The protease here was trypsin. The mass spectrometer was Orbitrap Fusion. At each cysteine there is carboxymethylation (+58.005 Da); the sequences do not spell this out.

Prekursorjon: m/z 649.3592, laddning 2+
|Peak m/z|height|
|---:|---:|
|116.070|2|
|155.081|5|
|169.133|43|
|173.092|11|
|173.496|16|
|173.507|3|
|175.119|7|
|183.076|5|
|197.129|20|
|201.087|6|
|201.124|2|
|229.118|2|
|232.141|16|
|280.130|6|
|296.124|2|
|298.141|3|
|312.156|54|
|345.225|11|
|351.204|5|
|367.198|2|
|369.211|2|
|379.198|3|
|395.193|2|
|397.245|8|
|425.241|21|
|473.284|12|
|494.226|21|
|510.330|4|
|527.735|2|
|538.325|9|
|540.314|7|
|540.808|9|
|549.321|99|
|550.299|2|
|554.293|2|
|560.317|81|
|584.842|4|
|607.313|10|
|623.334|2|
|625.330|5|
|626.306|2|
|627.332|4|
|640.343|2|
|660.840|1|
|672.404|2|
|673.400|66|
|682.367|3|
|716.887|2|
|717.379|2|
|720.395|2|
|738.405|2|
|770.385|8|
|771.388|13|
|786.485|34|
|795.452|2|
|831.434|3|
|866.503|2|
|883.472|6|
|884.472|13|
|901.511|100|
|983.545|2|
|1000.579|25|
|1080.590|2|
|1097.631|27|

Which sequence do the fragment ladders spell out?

Precursor (2+) at m/z 649.3592: neutral mass 1296.704 Da.

Stepping through the y ions from the C-terminus, beginning from water plus a proton (19.018):
y1 175.119: +156.101 = R
y2 232.141: +57.022 = G
y3 345.225: +113.084 = L/I
y4 473.284: +128.059 = Q
y5 560.317: +87.033 = S
y6 673.400: +113.083 = L/I
y7 786.485: +113.085 = L/I
y8 901.511: +115.026 = D
y9 1000.579: +99.068 = V
y10 1097.631: +97.052 = P
Taking the last y ion from MH+ leaves 200.08 = a gap, perhaps A + E

b ladder, read from the N-terminal end, beginning with a proton (1.007):
b2 201.087: +200.080 = a gap, perhaps A + E
b3 298.141: +97.054 = P
b? 738.405: +440.264 = a gap, not read here

These steps get as far as [200.080]PVDLLSQLGR, leaving the gaps open. Each L may be isoleucine.

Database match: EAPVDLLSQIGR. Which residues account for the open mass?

EA weighs 200.080, for the gap of 200.080.
The whole peptide comes to 1296.704 Da, against 1296.704 measured.

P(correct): 99%
Fragment annotation: internal PV-CO at 169.133, a2 at 173.092, y1 at 175.119, b2-H2O at 183.076, internal PV at 197.129, b2 at 201.087, internal LS at 201.124, internal DL at 229.118, y2 at 232.141, b3-H2O at 280.130, b3 at 298.141, internal PVD at 312.156, y3 at 345.225, b4-H2O at 379.198, internal PVDL at 425.241, y4 at 473.284, b5-H2O at 494.226, internal PVDLL at 538.325, y10-H2O++ at 540.314, y10-NH3++ at 540.808, y10++ at 549.321, y5 at 560.317, y11++ at 584.842, b6-H2O at 607.313, y6 at 673.400, b7-H2O at 720.395, b7 at 738.405, y7 at 786.485, y8 at 901.511, y9-NH3 at 983.545, y9 at 1000.579, y10 at 1097.631